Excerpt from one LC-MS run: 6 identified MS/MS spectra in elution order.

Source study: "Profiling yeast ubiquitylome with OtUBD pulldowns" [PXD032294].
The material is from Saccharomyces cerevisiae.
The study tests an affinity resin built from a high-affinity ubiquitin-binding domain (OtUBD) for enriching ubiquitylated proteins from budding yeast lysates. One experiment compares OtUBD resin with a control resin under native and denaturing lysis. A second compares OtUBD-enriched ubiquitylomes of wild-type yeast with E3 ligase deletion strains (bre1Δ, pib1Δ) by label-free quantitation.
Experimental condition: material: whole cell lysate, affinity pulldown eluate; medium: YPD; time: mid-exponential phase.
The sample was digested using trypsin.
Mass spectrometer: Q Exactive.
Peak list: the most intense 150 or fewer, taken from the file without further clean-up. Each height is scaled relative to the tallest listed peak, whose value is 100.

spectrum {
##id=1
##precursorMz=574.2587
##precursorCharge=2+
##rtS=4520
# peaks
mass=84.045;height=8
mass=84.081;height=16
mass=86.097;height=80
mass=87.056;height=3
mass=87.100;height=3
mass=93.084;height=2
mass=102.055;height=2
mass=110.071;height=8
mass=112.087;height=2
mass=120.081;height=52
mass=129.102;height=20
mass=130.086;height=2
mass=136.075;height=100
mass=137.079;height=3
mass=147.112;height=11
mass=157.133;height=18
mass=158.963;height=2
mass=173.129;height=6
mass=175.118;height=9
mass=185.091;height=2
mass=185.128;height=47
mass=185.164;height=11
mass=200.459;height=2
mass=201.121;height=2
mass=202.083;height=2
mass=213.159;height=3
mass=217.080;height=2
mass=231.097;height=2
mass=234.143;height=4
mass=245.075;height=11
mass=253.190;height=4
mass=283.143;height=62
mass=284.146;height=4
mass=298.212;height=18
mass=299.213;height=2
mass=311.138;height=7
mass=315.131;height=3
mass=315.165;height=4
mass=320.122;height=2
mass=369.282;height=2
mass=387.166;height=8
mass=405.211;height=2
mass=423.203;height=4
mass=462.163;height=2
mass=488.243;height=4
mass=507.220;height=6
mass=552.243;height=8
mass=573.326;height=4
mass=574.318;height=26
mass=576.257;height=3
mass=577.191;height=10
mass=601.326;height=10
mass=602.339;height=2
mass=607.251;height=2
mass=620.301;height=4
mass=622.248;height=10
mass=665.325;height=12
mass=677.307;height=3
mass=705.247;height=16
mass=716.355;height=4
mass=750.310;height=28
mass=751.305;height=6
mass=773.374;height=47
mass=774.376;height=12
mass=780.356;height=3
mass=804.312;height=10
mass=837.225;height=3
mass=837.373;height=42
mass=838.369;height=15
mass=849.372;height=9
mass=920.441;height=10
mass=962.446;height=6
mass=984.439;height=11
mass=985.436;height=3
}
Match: YFGDIEM[+15.9949]TR, confident, 99%
Monoisotopic mass: 1146.5016 Da; Bonds covered: 7 of 8; Order not fixed by the main ion series: M7-T8
Assigned peaks:
175.12  y1
423.20  y3
552.24  y4
665.33  y5
780.36  y6
837.37  y7
984.44  y8
311.14  b2
488.24  y4-CH4SO
601.33  y5-CH4SO
716.36  y6-CH4SO
773.37  y7-CH4SO
920.44  y8-CH4SO
283.14  a2
320.12  int(FGD)
84.05  immonium E-H2O
86.10  immonium L/I
102.06  immonium E
112.09  immonium R-NH3
120.08  immonium F
136.08  immonium Y
87.10  immonium L/I+i
137.08  immonium Y+i
284.15  a2+i
774.38  y7-CH4SO+i
838.37  y7+i
985.44  y8+i

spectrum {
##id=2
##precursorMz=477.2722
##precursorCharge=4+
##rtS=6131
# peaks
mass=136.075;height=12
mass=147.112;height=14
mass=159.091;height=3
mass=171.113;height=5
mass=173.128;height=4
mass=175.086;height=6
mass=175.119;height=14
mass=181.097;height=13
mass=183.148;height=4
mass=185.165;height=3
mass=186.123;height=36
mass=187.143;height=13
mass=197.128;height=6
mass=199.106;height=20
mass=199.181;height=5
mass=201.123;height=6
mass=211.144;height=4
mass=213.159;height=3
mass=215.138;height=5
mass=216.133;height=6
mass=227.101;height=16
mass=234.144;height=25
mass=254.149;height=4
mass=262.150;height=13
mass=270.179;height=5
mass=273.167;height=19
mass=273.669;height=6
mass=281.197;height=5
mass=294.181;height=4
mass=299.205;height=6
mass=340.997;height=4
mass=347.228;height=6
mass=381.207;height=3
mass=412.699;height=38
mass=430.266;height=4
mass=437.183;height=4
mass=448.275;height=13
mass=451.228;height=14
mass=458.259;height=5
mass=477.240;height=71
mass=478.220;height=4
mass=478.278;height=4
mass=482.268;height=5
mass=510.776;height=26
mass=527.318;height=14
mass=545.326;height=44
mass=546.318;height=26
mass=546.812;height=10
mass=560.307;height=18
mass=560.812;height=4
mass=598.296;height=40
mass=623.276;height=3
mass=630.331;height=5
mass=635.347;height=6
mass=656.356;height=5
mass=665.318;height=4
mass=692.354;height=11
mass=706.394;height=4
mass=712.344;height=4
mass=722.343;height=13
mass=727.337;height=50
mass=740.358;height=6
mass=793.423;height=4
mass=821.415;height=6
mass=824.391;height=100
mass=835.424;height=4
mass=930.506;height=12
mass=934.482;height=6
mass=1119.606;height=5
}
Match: GKIVDEIHAGVLEPTISK, confident, 99%
Monoisotopic mass: 1905.0571 Da; Bonds covered: 10 of 17; Order not fixed by the main ion series: G1-K2, V4-A9, L12-E13
Assigned peaks:
147.11  y1
234.14  y2
347.23  y3
448.28  y4
545.33  y5
273.17  y5^2
186.12  b2
299.21  b3
482.27  b9^2
510.78  b10^2
1119.61  b11
560.31  b11^2
216.13  y2-H2O
430.27  y4-H2O
527.32  y5-H2O
656.36  y6-H2O
281.20  b3-H2O
270.18  int(GVL)
451.23  int(EIHA)
273.67  y5^2+i
560.81  b11^2+i

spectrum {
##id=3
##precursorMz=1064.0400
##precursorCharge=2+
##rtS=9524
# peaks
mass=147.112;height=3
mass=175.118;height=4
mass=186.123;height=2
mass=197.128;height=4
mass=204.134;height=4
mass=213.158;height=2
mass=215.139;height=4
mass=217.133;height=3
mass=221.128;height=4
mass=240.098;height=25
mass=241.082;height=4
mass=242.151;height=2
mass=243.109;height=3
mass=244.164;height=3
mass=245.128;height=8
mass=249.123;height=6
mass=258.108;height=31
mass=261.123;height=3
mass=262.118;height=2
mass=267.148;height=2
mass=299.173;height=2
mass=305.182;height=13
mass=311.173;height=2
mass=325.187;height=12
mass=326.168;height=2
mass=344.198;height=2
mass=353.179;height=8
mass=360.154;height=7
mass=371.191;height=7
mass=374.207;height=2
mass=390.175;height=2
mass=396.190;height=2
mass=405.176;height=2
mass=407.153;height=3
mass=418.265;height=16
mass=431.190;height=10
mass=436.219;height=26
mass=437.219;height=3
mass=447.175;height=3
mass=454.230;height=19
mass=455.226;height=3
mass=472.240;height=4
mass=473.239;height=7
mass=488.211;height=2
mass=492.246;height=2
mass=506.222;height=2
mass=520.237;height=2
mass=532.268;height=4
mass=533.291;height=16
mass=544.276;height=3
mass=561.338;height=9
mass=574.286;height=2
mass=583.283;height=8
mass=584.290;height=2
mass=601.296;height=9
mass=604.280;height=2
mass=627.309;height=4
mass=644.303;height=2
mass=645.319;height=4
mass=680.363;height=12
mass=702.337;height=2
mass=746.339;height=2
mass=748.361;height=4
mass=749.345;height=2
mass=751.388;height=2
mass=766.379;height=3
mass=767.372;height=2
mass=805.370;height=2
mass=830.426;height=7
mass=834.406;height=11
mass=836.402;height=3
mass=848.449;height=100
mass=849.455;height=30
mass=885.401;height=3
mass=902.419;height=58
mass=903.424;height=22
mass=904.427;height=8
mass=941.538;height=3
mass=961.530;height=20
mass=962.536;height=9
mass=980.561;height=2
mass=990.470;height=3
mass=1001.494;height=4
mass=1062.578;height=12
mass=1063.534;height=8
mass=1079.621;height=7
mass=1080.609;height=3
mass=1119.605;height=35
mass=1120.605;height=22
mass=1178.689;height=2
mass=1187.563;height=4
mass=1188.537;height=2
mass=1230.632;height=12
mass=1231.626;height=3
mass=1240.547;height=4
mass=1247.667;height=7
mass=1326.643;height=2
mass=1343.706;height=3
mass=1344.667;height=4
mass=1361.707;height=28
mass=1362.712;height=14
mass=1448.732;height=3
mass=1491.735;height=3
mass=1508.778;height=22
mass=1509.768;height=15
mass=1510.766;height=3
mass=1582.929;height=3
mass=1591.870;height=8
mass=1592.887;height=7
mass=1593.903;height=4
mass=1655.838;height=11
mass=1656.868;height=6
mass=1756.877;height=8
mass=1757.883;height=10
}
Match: EQITFFNQGTLPAFDLTGK, confident, 99%
Monoisotopic mass: 2126.0684 Da; Bonds covered: 16 of 18; Order not fixed by the main ion series: E1-Q2, G9-T10
Assigned peaks:
147.11  y1
204.13  y2
305.18  y3
418.27  y4
533.29  y5
680.36  y6
751.39  y7
848.45  y8
961.53  y9
1119.61  y11
1247.67  y12
1361.71  y13
1508.78  y14
1655.84  y15
1756.88  y16
258.11  b2
371.19  b3
472.24  b4
766.38  b6
186.12  y2-H2O
830.43  y8-H2O
1230.63  y12-NH3
1343.71  y13-H2O
1344.67  y13-NH3
1491.74  y14-NH3
240.10  b2-H2O
241.08  b2-NH3
353.18  b3-H2O
454.23  b4-H2O
601.30  b5-H2O
748.36  b6-H2O
749.35  b6-NH3
990.47  b8-H2O
197.13  int(IT-H2O)
215.14  int(IT)
221.13  int(TF-CO)
242.15  int(QI)
243.11  int(NQ)
249.12  int(TF)
262.12  int(FN)
390.18  int(FNQ)
396.19  int(TFF)
431.19  int(PAFD)
544.28  int(PAFDL)
645.32  int(PAFDLT)
849.46  y8+i
962.54  y9+i
1120.61  y11+i
1231.63  y12-NH3+i
1362.71  y13+i
1757.88  y16+i

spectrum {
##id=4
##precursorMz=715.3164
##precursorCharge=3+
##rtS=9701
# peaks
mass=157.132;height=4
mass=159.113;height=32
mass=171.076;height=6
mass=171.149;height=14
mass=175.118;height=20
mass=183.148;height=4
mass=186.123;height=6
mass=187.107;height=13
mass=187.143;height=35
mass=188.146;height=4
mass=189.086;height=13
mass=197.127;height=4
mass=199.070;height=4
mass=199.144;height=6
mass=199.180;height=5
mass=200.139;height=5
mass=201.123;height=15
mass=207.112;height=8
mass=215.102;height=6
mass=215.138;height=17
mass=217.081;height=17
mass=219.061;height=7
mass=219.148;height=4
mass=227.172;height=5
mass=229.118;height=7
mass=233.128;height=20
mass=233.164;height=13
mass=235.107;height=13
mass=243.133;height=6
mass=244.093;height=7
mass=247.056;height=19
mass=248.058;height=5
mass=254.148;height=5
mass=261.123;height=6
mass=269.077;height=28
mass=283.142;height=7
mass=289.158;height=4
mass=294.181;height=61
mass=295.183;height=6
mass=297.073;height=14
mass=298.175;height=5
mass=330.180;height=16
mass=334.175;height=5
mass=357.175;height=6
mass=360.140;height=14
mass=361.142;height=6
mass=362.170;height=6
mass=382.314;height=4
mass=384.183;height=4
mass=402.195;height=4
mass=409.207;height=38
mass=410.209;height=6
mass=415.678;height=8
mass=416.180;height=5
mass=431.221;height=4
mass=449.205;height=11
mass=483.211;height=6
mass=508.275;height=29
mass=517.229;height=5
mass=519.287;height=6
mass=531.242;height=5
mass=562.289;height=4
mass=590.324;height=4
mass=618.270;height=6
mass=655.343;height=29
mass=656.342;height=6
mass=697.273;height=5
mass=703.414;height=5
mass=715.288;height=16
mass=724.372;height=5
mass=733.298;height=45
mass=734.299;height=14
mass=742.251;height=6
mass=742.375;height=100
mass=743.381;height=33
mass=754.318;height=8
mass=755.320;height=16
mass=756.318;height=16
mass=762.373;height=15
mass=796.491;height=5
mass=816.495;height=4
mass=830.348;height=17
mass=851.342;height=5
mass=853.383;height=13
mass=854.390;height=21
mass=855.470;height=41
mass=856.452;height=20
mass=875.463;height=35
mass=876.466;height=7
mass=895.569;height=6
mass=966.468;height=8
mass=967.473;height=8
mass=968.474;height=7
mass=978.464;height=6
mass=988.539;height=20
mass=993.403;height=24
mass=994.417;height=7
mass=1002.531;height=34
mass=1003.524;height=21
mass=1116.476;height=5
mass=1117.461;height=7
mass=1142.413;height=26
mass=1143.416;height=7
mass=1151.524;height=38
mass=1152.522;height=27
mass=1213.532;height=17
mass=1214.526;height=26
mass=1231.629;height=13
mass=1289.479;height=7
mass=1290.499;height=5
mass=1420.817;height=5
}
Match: TDGKESDPYC[+45.9877]FLSFVDFK, confident, 99%
Monoisotopic mass: 2142.9278 Da; Bonds covered: 14 of 17; Order not fixed by the main ion series: T1-D2, G3-K4, F17-K18
Assigned peaks:
294.18  y2
409.21  y3
508.28  y4
655.34  y5
742.38  y6
1002.53  y8
1151.52  y9
217.08  b2
402.20  b4
531.24  b5
618.27  b6
733.30  b7
830.35  b8
415.68  b8^2
1142.41  b10
1289.48  b11
724.37  y6-H2O
755.32  y12-NH3^2
199.07  b2-H2O
384.18  b4-H2O
189.09  a2
186.12  int(GK)
187.11  int(VD-CO)
201.12  int(LS)
207.11  int(SF-CO)
215.10  int(VD)
233.13  int(PY-CO)
235.11  int(SF)
261.12  int(PY)
269.08  int(C[+45.9877]F-CO)
297.07  int(C[+45.9877]F)
334.18  int(SFV)
362.17  int(FVD)
449.21  int(SFVD)
295.18  y2+i
410.21  y3+i
416.18  b8^2+i
656.34  y5+i
734.30  b7+i
743.38  y6+i
1143.42  b10+i
1152.52  y9+i

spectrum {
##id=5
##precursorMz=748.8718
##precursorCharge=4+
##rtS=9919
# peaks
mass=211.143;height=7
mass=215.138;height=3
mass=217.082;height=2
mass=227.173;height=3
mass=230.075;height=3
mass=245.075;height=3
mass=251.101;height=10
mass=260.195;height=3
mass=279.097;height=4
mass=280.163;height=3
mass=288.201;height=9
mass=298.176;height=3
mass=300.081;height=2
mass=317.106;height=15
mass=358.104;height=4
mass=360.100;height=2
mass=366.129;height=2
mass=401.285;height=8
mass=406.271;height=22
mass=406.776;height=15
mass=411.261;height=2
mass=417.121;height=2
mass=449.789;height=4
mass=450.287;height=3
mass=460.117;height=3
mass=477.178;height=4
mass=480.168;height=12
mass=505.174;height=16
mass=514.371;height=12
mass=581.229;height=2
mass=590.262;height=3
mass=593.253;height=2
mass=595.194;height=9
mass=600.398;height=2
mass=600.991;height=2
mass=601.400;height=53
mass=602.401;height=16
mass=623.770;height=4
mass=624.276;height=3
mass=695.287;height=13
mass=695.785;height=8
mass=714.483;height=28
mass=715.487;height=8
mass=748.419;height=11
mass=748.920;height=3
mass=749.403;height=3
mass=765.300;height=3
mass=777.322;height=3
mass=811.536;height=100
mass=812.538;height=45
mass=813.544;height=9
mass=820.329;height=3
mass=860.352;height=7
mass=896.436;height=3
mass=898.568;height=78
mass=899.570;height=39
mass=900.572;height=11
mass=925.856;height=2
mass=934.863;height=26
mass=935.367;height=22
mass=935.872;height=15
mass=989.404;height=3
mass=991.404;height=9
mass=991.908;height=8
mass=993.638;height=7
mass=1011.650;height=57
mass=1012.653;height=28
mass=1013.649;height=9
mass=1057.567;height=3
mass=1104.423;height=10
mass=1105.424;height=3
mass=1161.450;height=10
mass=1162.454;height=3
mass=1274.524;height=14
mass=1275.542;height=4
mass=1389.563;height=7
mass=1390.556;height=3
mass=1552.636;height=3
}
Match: KKDEDEDEDGIDYSNDILSPLSLLLR, confident, 99%
Monoisotopic mass: 2991.4561 Da; Bonds covered: 16 of 25; Order not fixed by the main ion series: K1-D7, Y13-S14, N15-D16, L25-R26
Assigned peaks:
288.20  y2
401.29  y3
514.37  y4
601.40  y5
714.48  y6
811.54  y7
406.27  y7^2
898.57  y8
449.79  y8^2
1011.65  y9
860.35  b7
989.40  b8
1104.42  b9
1161.45  b10
581.23  b10^2
1274.52  b11
1389.56  b12
695.29  b12^2
820.33  b14^2
934.86  b16^2
991.40  b17^2
993.64  y9-H2O
925.86  b16-H2O^2
211.14  int(PL)
217.08  int(DE-CO)
227.17  int(IL)
230.08  int(ND)
245.08  int(DE)
251.10  int(YS)
279.10  int(DY)
280.16  int(LSP-H2O)
298.18  int(LSP)
317.11  int(SND)
360.10  int(DED)
366.13  int(DYS)
411.26  int(ILSP)
417.12  int(DEDG)
480.17  int(DYSN)
406.78  y7^2+i
450.29  y8^2+i
602.40  y5+i
695.79  b12^2+i
715.49  y6+i
812.54  y7+i
813.54  y7+2i
899.57  y8+i
900.57  y8+2i
935.37  b16^2+i
935.87  b16^2+2i
991.91  b17^2+i
1012.65  y9+i
1013.65  y9+2i
1105.42  b9+i
1162.45  b10+i
1390.56  b12+i

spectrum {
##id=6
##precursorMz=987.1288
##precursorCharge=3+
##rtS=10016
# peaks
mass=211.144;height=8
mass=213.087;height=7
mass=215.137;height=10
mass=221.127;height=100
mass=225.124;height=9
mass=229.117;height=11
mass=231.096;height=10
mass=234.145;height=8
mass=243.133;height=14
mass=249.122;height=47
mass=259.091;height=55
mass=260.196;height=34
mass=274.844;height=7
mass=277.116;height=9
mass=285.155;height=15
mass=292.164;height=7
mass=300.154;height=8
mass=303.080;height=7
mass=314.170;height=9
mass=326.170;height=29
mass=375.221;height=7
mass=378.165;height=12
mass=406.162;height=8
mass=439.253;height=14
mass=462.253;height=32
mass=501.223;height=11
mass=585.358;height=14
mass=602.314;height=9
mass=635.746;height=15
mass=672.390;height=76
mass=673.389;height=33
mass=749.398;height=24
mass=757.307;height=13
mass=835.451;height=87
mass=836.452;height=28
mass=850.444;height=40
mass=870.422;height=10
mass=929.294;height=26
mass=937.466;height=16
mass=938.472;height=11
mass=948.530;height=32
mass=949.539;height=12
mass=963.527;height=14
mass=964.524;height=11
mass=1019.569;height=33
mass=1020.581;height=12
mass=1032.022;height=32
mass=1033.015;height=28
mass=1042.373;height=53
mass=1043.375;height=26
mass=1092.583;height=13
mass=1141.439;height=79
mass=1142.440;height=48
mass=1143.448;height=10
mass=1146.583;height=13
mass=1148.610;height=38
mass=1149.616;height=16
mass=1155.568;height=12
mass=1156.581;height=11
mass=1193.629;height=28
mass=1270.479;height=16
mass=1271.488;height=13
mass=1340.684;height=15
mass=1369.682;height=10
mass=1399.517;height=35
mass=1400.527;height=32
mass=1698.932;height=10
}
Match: [+42.0106]-M[+15.9949]DDDHEQLVEELEAVEAIYPDLLSK, fairly confident, 90%
Monoisotopic mass: 2958.3692 Da; Bonds covered: 11 of 24; Order not fixed by the main ion series: M1-Q7, L12-V15, P20-L23, S24-K25
Assigned peaks:
234.15  y2
672.39  y6
835.45  y7
948.53  y8
1019.57  y9
1148.61  y10
929.29  b7
1042.37  b8
1141.44  b9
1270.48  b10
635.75  b10^2
1399.52  b11
300.15  int(EAV)
314.17  int(LEA)
326.17  int(PDL)
439.25  int(PDLL)
673.39  y6+i
836.45  y7+i
949.54  y8+i
1020.58  y9+i
1043.38  b8+i
1142.44  b9+i
1143.45  b9+2i
1149.62  y10+i
1271.49  b10+i
1400.53  b11+i